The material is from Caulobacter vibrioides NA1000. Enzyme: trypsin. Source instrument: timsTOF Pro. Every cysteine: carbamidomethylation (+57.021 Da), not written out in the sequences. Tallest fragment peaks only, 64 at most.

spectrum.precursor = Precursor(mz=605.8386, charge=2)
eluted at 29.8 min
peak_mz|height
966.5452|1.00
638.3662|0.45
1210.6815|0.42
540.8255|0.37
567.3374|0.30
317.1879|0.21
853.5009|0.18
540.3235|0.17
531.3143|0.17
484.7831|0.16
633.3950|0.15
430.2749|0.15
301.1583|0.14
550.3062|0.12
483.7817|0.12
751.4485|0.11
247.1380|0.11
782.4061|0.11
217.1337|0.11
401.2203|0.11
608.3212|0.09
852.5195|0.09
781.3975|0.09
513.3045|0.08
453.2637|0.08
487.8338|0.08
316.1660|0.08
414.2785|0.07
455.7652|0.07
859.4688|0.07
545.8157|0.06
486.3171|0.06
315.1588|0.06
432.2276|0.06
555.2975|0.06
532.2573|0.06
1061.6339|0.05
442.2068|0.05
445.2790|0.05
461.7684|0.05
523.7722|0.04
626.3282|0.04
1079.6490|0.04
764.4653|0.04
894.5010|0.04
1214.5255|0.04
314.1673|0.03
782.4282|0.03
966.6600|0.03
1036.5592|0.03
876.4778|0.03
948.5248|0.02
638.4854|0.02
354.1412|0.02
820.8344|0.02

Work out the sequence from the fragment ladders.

With m/z 605.8386 and charge 2+, the precursor has a neutral mass of 1209.663 Da.

Start at 19.018 (water plus a proton) and follow the y series from the C-terminus:
y ion 317.1879: +298.1701 = an unresolved gap
y ion 430.2749: +113.0870 = L/I
y ion 567.3374: +137.0625 = H
y ion 638.3662: +71.0288 = A
y ion 751.4485: +113.0823 = L/I
y ion 966.5452: +215.0967 = a gap (could be N + T, or Q + S, in either order)
y ion 1079.6490: +113.1038 = L/I
The last y ion falls 131.02 short of MH+, which corresponds to M

Reading from the N-terminal end, the b series starts at a proton (1.007):
b ion 781.3975: +780.3902 = an unresolved gap
b ion 894.5010: +113.1035 = L/I
b ion 1036.5592: +142.0582 = perhaps A + A
Last b -> MH+ - H2O (whole peptide): 156.10 = R

So far the sequence reads ML<215.0967>LAHL<142.0582>R, with masses in place of the unread parts. Any L could be I.

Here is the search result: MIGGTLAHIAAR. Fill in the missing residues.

- GGT: calculated 215.091, observed 215.0967
- AA: calculated 142.074, observed 142.0582
The whole peptide comes to 1209.665 Da, against 1209.663 measured.

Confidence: very strong
Annotated peaks: 966.5452 y10 | 638.3662 y6 | 567.3374 y5 | 317.1879 y3 | 540.3235 y11++ | 531.3143 y11-H2O++ | 430.2749 y4 | 550.3062 y5-NH3 | 483.7817 y10++ | 751.4485 y7 | 217.1337 a2 | 852.5195 y8 | 781.3975 b8 | 555.2975 b6-H2O | 1061.6339 y11-H2O | 442.2068 b5-H2O | 626.3282 b7-H2O | 1079.6490 y11 | 894.5010 b9 | 1036.5592 b11 | 876.4778 b9-H2O | 948.5248 y10-H2O